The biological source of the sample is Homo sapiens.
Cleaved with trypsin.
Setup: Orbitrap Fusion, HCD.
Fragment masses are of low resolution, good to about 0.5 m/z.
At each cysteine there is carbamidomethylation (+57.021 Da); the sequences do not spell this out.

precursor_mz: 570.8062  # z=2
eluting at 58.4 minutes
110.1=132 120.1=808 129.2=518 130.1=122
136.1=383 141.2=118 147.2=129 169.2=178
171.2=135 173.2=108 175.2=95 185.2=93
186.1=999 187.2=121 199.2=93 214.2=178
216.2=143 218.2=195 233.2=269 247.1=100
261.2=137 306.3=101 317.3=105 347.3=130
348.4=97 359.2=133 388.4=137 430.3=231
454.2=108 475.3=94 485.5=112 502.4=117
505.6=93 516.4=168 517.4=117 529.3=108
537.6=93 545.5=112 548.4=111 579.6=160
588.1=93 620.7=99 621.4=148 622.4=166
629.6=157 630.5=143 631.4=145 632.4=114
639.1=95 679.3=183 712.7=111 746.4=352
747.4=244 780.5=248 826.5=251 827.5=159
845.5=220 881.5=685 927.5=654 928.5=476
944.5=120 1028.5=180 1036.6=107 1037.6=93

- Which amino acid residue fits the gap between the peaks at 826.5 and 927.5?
  Measured gap 101.0 versus residue mass 101.0: a match to threonine (T).

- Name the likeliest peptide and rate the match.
  NVTGFFQSLK
Est. probability: 99%
Runners-up: -

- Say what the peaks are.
  imm(F) = 120.1, y1-H2O+ = 129.2, y1+ = 147.2, a2+ = 186.1, b2+ = 214.2, y3+ = 347.3, y4+ = 475.3, y5+ = 622.4, y7+ = 826.5, y7+ isotope = 827.5, b8+ = 881.5, y8+ = 927.5, y8+ isotope = 928.5

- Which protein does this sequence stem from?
  Solute carrier organic anion transporter family member 1B3 (SLCO1B3, Q9NPD5), residues 321 to 330; number of other genes with the same peptide: 2.

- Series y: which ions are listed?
  y1, y3, y4, y5, y7 and y8.

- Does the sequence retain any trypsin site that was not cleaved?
  No, none.